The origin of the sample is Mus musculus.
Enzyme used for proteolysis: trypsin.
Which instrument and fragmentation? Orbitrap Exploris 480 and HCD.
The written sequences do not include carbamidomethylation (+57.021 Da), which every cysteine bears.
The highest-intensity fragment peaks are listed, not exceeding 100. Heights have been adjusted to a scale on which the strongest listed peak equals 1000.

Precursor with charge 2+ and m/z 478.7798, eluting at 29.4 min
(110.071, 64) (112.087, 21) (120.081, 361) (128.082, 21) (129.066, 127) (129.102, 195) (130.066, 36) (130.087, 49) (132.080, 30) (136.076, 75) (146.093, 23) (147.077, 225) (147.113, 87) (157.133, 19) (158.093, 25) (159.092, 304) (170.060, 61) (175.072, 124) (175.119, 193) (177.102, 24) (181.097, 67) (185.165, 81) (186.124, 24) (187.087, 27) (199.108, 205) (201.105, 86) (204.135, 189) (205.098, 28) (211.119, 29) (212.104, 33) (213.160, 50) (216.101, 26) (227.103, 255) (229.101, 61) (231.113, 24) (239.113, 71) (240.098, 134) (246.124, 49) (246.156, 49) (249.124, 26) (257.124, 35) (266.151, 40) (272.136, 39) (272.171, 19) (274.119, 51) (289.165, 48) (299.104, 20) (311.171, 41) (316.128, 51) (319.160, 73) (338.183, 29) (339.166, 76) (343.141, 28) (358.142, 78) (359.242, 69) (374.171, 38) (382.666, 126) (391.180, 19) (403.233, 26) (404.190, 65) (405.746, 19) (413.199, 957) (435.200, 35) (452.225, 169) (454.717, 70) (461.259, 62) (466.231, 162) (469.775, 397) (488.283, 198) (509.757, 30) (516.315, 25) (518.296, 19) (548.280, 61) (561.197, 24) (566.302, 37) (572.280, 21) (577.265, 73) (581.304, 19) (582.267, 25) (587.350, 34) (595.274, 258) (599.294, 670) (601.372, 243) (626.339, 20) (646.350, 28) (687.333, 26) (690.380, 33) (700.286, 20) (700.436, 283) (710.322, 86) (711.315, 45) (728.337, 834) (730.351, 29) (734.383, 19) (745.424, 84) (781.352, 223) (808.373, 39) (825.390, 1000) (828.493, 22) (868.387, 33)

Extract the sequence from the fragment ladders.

With a charge of 2+, the precursor at m/z 478.7798 amounts to 955.545 Da as a neutral molecule.

y ladder, starting at 19.018 for water plus a proton, read from the C-terminus:
y1 175.119: +156.101 = R
y2 246.156: +71.037 = A
y3 359.242: +113.086 = L/I
y4 488.283: +129.041 = E
y5 601.372: +113.089 = L/I
y6 700.436: +99.064 = V
y7 828.493: +128.057 = Q
What is left from the last y ion to MH+: 128.06 = Q

Peptide matched to the spectrum: QQVIELAR, computed mass 955.545 Da. These steps cannot tell L from I.

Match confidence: secure, 99%
Fragment ions: 175.119 y1; 246.156 y2; 359.242 y3; 488.283 y4; 601.372 y5; 700.436 y6; 828.493 y7; 257.124 b2; 158.093 y1-NH3; 405.746 y7-H2O++; 239.113 b2-H2O; 240.098 b2-NH3; 338.183 b3-H2O; 339.166 b3-NH3; 469.775 p-H2O++; 112.087 immonium R-NH3
Likely interfering peptide: MPEFYNR, 2+, precursor 478.72. Ions: 229.101 b2; 289.165 y2; 358.142 b3; 452.225 y3; 599.294 y4; 728.337 y5; 825.390 y6